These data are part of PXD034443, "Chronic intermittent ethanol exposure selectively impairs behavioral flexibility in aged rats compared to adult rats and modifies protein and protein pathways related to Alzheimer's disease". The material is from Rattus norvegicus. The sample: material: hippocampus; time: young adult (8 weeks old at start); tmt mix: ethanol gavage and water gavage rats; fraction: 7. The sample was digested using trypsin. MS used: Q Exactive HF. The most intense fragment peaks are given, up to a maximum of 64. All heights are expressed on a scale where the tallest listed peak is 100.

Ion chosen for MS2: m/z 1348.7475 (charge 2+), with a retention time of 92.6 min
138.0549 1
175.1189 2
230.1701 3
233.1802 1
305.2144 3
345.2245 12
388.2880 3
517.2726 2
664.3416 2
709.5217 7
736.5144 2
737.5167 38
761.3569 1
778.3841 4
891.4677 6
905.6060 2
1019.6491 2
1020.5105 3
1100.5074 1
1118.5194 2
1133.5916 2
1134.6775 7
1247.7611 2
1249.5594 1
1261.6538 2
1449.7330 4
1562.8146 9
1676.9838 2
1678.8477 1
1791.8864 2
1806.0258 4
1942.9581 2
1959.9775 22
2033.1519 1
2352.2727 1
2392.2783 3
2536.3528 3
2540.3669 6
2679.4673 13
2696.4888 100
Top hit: [+304.2071]-K[+304.2071]PANDITSQLEINFGDLGR
Probability correct: 99%
Formula: C106[13C]14H196N28[15N]4O37; Calculated mass: 2695.4790 Da; Intensity explained: 86%; Bonds covered: 14 of 18; Protein match: SERPINE1 mRNA-binding protein 1 (Serbp1, Q6AXS5); Position in protein: 345-363; Taxon: Rattus norvegicus; Observed mass: 2695.480 Da
Fragment ions: [(175.12, "y1"), (345.22, "y3"), (517.27, "y5"), (664.34, "y6"), (778.38, "y7"), (891.47, "y8"), (1020.51, "y9"), (1133.59, "y10"), (1261.65, "y11"), (1449.73, "y13"), (1562.81, "y14"), (1791.89, "y16"), (1959.98, "y18"), (737.52, "b1"), (905.61, "b3"), (1019.65, "b4"), (1134.68, "b5"), (1247.76, "b6"), (1676.98, "b10"), (1806.03, "b11"), (2033.15, "b13"), (2352.27, "b16"), (761.36, "y7-NH3"), (1942.96, "y18-NH3"), (709.52, "a1"), (2696.49, "p"), (305.21, "intact tag")]